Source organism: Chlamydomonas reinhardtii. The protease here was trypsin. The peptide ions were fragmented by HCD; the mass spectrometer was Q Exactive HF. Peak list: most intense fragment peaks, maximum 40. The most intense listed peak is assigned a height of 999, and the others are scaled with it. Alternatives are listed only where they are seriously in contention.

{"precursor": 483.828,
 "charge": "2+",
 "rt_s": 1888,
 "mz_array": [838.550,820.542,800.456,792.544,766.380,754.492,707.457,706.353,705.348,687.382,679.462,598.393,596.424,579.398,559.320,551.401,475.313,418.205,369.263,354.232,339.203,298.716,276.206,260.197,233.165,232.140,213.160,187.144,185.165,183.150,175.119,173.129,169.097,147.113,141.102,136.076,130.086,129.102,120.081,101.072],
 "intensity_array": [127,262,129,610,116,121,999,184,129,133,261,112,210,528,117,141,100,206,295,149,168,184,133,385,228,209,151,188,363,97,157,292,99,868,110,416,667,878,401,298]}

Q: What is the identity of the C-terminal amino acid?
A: Lysine, symbol K.

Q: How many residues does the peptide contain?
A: Residue count: 8.

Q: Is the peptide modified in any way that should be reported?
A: No modification to report.

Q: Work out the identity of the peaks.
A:
b6: 707.457
y1-H2O: 129.102
y1: 147.113
y1-NH3: 130.086
a7: 792.544
b5: 579.398
y2: 260.197
a2: 185.165
imm. Q: 101.072
b3: 369.263
b7: 820.542
a6: 679.462
int PLQ: 339.203
b2: 213.160
b6++: 354.232
a5: 551.401
y6: 754.492
y5: 598.393
precursor-NH3++: 475.313

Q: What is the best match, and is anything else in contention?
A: {"LVRPLQLK": "firm, 99%"}

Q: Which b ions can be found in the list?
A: b2, b3, b5, b6 and b7.

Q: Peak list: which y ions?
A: y1, y2, y5 and y6.

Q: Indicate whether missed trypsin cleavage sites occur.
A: Zero missed sites.